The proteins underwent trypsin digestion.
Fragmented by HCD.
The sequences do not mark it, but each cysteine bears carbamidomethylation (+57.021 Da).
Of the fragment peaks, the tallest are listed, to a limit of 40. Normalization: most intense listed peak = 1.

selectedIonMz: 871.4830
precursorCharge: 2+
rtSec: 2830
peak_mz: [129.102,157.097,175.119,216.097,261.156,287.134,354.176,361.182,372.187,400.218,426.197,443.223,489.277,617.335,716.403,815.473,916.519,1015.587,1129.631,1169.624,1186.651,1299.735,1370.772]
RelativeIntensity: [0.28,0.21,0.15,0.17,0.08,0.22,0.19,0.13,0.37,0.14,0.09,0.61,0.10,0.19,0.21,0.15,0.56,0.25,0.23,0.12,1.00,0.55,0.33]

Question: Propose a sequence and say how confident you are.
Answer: [+43.0058]-LSQALGNVTVVQKGER, 99%

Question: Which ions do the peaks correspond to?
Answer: a1 = 129.102; b1 = 157.097; y1 = 175.119; internal-SQ = 216.097; y2-NH3 = 287.134; b3-H2O = 354.176; y3 = 361.182; b3 = 372.187; internal-SQAL = 400.218; b4-NH3 = 426.197; b4 = 443.223; y4 = 489.277; y5 = 617.335; y6 = 716.403; y7 = 815.473; y8 = 916.519; y9 = 1015.587; y10 = 1129.631; y11-NH3 = 1169.624; y11 = 1186.651; y12 = 1299.735; y13 = 1370.772

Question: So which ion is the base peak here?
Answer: m/z 1186.651 corresponds to y11, i.e. the last 11 residues (GNVTVVQKGER), charge 1+.

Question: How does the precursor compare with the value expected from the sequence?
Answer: The calculated m/z is 871.4814, so the error is +1.8 ppm.

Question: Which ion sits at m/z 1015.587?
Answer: The peak at m/z 1015.587 belongs to y9, i.e. the last 9 residues (VTVVQKGER), charge 1+.